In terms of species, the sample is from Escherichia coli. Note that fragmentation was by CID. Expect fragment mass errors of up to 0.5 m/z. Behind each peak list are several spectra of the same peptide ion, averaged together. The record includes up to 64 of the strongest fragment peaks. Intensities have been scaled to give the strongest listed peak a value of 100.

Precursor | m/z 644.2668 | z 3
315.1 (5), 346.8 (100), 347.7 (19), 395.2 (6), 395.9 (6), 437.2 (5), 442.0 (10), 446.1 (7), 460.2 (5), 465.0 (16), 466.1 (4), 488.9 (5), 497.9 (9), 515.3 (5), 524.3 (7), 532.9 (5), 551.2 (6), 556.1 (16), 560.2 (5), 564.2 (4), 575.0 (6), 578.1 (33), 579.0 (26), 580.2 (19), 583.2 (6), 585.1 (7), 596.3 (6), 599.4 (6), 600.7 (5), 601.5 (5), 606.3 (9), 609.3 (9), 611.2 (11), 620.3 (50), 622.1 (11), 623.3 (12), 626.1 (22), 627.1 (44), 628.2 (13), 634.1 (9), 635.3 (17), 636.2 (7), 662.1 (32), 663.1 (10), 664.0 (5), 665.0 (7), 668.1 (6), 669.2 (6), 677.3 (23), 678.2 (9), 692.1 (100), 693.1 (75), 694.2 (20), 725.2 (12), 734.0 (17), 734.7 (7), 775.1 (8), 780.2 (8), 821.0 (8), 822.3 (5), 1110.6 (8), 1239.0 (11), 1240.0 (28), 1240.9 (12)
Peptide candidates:
* DEGYISDSGDAEPAETM(ox)K: very strong, 99%
Matched intensity: 42%
Backbone bonds with an ion: 8 of 17
Order taken from the database: D1-Y4, G9-A11, P13-E15, T16-K18
Fragment matches:
ion	m/z
y6^2	346.8
y3	395.2
b4	465.0
b4 13C	466.1
y10^2	532.9
b11^2	556.1
b5-H2O	560.2
b5	578.1
b12-H2O^2	611.2
b12^2	620.3
y12^2	634.1
b6	665.0
y13^2	677.3
y6	692.1
y14^2	734.0
b7	780.2
y7	821.0